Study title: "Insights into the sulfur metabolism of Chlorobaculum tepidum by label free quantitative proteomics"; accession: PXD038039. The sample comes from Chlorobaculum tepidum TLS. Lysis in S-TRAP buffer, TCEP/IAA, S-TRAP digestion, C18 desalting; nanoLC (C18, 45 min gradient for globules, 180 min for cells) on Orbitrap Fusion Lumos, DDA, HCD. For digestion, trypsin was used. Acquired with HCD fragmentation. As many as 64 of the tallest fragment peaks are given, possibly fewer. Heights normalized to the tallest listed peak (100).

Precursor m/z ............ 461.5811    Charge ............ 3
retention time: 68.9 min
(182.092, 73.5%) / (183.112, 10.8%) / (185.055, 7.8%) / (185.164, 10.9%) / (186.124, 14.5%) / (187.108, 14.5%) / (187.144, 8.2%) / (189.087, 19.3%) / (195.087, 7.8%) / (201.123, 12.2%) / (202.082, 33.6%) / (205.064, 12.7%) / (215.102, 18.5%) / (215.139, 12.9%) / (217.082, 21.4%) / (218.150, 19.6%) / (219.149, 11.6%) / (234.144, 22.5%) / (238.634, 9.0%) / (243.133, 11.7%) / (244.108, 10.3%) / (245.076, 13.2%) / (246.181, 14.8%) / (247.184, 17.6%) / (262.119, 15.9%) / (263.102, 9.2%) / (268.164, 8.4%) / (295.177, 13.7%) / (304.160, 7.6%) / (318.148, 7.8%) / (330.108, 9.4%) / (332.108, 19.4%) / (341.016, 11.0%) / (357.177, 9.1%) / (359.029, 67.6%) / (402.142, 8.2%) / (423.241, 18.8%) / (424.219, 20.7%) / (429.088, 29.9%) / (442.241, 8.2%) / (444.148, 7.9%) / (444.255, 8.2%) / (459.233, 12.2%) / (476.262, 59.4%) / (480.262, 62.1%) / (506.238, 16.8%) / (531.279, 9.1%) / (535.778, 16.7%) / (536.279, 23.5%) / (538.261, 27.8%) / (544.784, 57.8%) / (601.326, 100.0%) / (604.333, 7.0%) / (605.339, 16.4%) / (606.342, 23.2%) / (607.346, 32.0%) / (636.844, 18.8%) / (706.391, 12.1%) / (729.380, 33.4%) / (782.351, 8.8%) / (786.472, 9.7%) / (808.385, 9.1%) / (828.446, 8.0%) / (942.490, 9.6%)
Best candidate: no peptide assigned
Observed mass: 1381.721 Da